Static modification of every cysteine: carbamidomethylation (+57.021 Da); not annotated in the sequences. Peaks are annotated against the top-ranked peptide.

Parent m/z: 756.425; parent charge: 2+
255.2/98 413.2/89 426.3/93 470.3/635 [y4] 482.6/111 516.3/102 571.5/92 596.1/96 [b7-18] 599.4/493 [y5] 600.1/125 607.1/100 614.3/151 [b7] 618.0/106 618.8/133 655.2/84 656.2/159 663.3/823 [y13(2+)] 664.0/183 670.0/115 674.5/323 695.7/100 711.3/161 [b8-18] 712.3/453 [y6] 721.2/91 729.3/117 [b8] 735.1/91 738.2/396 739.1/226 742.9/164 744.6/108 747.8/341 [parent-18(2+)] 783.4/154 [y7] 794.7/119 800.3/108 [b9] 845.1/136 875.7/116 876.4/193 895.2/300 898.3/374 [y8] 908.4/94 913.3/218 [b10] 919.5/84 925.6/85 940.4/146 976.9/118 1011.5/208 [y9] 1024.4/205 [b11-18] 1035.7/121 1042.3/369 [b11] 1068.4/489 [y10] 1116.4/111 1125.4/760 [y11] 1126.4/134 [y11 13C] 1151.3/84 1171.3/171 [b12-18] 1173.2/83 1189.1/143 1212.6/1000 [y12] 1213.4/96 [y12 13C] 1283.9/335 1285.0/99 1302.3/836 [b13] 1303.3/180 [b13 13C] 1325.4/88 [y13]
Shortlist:
#1 SVISGGLDALEFIGK[Label:13C(6)] - firm
Calculated mass: 1510.8338 Da
Bond coverage: 11 of 14
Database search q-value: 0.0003
From protein: Protein FAM114A2 (Fam114a2, Q8VE88)
Location: 164-178
Taxon: Mus musculus
Observed mass: 1510.835 Da
Order not fixed by the main ion series: S1-V2, F12-I13, G14-K15

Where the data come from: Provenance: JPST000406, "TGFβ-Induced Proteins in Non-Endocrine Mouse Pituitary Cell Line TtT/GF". The sample under study is from Mus musculus. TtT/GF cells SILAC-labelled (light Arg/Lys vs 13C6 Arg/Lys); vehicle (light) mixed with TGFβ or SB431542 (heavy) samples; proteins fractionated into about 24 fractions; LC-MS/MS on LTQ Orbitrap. The digestion used trypsin. Data acquired on LTQ Orbitrap. The fragment scans are low resolution (about ±0.5 m/z).